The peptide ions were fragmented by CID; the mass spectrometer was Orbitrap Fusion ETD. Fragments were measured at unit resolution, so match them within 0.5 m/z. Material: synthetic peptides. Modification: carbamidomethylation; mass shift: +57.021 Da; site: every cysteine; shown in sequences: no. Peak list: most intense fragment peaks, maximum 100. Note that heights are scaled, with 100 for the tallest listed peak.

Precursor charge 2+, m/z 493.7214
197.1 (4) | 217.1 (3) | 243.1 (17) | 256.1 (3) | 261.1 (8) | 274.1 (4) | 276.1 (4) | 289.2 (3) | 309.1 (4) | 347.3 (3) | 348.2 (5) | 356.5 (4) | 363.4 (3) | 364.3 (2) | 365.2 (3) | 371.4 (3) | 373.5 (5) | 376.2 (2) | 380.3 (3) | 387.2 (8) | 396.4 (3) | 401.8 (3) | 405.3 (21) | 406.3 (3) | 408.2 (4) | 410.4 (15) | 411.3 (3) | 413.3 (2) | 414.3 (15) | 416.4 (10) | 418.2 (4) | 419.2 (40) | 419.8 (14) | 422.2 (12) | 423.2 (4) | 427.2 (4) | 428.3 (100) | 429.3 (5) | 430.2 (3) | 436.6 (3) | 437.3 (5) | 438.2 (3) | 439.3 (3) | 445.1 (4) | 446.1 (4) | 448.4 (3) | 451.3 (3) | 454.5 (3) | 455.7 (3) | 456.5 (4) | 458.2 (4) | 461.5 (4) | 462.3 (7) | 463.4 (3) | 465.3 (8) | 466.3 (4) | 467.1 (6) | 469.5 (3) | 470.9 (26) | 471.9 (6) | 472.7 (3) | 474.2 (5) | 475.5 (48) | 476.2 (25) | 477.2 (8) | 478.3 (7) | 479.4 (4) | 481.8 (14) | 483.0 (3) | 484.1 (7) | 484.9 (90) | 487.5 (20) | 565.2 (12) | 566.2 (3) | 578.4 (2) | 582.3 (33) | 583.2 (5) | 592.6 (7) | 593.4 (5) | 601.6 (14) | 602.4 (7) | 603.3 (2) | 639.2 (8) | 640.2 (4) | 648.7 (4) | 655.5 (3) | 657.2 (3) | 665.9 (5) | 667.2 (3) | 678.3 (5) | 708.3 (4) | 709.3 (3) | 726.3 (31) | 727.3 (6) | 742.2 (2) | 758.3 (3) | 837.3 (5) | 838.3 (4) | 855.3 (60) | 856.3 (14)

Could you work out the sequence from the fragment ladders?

The precursor, m/z 493.7214 with charge state 2+, has neutral mass 985.428 Da.

The y ions, taken from the C-terminus, build up from water plus a proton (19.018):
y2 261.1: +242.1 = a gap (could be E + L/I, or K/Q + N, in either order)
y3 348.2: +87.1 = S
y4 405.3: +57.1 = G
y5 565.2: +159.9 = C(+57.02)
y6 678.3: +113.1 = L/I
Gap from the last y ion to MH+: 308.1 = a stretch of undetermined residues

In the b series, reading runs from the N-terminus and begins at a proton (1.007):
b(n) 309.1: +308.1 = a stretch of undetermined residues
b(n) 422.2: +113.1 = L/I
b(n) 582.3: +160.1 = C(+57.02)
b(n) 639.2: +56.9 = G
b(n) 726.3: +87.1 = S
b(n) 855.3: +129.0 = E
Beyond the last b ion, up to the whole peptide (MH+, less water): 113.1 = L/I

The steps fix {308.1}LCGSEL, where a mass stands for residues that they leave open. Any L could be I.

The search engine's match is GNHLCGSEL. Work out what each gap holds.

308.1: GNH, 308.123 by calculation
Its calculated mass is 985.429 Da, and the precursor gives 985.428.

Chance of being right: 99%
Fragment ions:
428.3	b_8 2+
484.9	precursor-H2O 2+
855.3	b_8
582.3	b_5
726.3	b_7
405.3	y_4
243.1	y_2-H2O
856.3	b_8 isotope
422.2	b_4
565.2	y_5
261.1	y_2
639.2	b_6
387.2	y_4-H2O
727.3	b_7 isotope
583.2	b_5 isotope
837.3	b_8-H2O
348.2	y_3
678.3	y_6
708.3	b_7-H2O
309.1	b_3
640.2	b_6 isotope
423.2	b_4 isotope
566.2	y_5 isotope
406.3	y_4 isotope